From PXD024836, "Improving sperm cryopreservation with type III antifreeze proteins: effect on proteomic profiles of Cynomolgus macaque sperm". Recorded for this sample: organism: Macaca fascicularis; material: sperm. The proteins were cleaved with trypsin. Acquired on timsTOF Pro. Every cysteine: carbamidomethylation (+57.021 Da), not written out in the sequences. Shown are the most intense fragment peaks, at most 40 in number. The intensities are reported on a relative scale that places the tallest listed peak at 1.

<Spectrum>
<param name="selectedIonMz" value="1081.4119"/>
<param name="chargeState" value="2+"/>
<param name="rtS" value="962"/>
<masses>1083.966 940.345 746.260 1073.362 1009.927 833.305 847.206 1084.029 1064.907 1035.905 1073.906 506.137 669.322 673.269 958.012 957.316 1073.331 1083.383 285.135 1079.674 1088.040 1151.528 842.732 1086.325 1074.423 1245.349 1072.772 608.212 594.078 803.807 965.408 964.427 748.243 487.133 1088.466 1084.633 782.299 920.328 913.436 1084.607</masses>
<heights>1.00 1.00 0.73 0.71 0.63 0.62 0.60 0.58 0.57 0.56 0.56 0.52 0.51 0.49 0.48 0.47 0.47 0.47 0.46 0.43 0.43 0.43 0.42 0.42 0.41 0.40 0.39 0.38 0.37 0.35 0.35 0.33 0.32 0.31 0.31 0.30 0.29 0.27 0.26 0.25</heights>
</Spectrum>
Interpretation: FHSDWCSPSNCDEIHDR
Chance of being right: 90%
Modifications: only the fixed ones; Share of listed intensity explained: 13%; Backbone bonds with an ion: 5 of 16; Precursor neutral mass: 2160.809 Da
Annotated peaks: {"b6+": 833.305, "y5+": 669.322, "b5+": 673.269, "b2+": 285.135, "b7+": 920.328}